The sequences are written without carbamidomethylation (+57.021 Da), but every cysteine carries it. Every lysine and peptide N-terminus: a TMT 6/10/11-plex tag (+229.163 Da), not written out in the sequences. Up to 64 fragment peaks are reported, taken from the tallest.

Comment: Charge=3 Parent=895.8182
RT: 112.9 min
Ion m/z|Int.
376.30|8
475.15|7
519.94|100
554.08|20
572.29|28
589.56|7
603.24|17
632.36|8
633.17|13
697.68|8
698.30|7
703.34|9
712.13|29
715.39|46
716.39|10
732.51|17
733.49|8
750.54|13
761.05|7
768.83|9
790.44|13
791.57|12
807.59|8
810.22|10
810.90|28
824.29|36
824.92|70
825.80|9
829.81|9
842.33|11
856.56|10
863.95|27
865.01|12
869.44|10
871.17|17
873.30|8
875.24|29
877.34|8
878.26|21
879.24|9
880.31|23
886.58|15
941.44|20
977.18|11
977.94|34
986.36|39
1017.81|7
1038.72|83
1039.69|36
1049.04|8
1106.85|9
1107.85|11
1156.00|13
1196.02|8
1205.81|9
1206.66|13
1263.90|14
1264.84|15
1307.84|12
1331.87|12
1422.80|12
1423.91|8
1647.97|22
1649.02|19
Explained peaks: y1 +K at 376.30; y4 +PIE at 715.39; y6 +PE at 941.44; y7 +P at 1038.72; y7(2+) at 519.94; y9 +PQ at 1263.90; y12(2+) +VGC at 790.44; b7 at 1106.85; b7(2+) at 554.08; b8 +V at 1205.81; b10 +GC at 1422.80; b10(2+) at 712.13; b12 +PQ at 1647.97; b12(2+) at 824.29; b13(2+) +P at 873.30; b15(2+) +PE at 986.36; b18(2+) +PIE at 1156.00; b15-H2O(2+) at 977.18; y4+i at 716.39; y7+i at 1039.69; b12+i at 1649.02
Candidates, best first:
1. RDLESYIVGCPQPPEPIEK | very likely
Mods: only the fixed ones; Monoisotopic mass: 2684.4249 Da; Precursor mass error: +2.9 ppm; Bond coverage: 7 of 18; Taxon: Paratrimastix pyriformis

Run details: The sample comes from Paratrimastix pyriformis. Sample conditions: material: cells; tmt channels: differential centrifugation subcellular fractions (LOPIT). Protease for the digest: trypsin. Precursors were fragmented using CID; instrument: Orbitrap Fusion. Low-resolution MS/MS; allow 0.5 m/z on fragment masses.